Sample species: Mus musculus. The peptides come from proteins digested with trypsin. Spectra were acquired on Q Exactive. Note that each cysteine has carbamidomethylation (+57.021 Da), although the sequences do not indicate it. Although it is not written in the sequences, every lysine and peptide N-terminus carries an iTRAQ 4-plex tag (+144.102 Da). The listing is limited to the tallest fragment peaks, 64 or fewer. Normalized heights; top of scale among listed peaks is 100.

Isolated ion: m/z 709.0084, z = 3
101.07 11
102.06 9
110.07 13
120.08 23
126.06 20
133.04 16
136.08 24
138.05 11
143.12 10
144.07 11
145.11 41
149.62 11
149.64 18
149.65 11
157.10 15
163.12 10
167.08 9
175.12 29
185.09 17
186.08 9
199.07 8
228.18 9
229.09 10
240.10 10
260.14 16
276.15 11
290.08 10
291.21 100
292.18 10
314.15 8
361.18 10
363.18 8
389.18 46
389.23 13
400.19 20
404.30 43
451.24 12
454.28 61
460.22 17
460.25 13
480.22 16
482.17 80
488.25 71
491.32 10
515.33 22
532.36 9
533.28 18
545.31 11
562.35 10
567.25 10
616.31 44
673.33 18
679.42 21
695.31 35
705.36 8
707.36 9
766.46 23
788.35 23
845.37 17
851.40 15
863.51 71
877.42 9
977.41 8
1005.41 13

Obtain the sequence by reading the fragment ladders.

Taking the precursor at m/z 709.0084 with its charge of 3+, we get a neutral mass of 2124.003 Da.

y ions in order from the C-terminus, measured from water plus a proton (19.018):
y1 291.21: +272.19 = K(+144.10)
y2 404.30: +113.09 = L/I
y3 532.36: +128.06 = Q
y4 679.42: +147.06 = F
y5 766.46: +87.04 = S
y6 863.51: +97.05 = P
The gap from the last y ion to the whole peptide (MH+) is 1261.50, which corresponds to a gap (residues unknown)

b-ion series, N-terminus onward, starting at 1.007 (a proton):
b1 260.14: +259.13 = D with the terminal +144.10
b2 389.18: +129.04 = E
b3 488.25: +99.07 = V
b4 616.31: +128.06 = Q
b5 673.33: +57.02 = G
b6 788.35: +115.02 = perhaps D
b7 845.37: +57.02 = G
b8 1005.41: +160.04 = C(+57.02)

b 1005.41 plus y 863.51 differs from the neutral mass plus two protons by 257.10 = maybe A + W, or C(+57.02) + P, or E + Q; order not shown

Reading, N- to C-terminus: DEVQG<115.02>GC<257.10>PSFQLK (unresolved stretches are given as masses). Any L could be I.

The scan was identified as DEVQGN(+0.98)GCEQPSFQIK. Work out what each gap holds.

115.02 = N(+0.98) (calculated 115.027)
257.10 = EQ (calculated 257.101)
Peptide mass: 2124.004 Da (calculated).

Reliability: firm
Fragment annotation:
y1	291.21
y2	404.30
y3	532.36
y4	679.42
y5	766.46
y6	863.51
b1	260.14
b2	389.18
b3	488.25
b4	616.31
b5	673.33
b6	788.35
b7	845.37
b8	1005.41
y3-NH3	515.33
a2	361.18
a3	460.25
a8	977.41
internal-PS-CO	157.10
internal-PS-H2O	167.08
internal-PS	185.09
internal-CE	290.08
internal-QPSF	460.22
immonium Q	101.07
immonium E	102.06
immonium F	120.08
immonium C(cam)	133.04
cleaved tag	145.11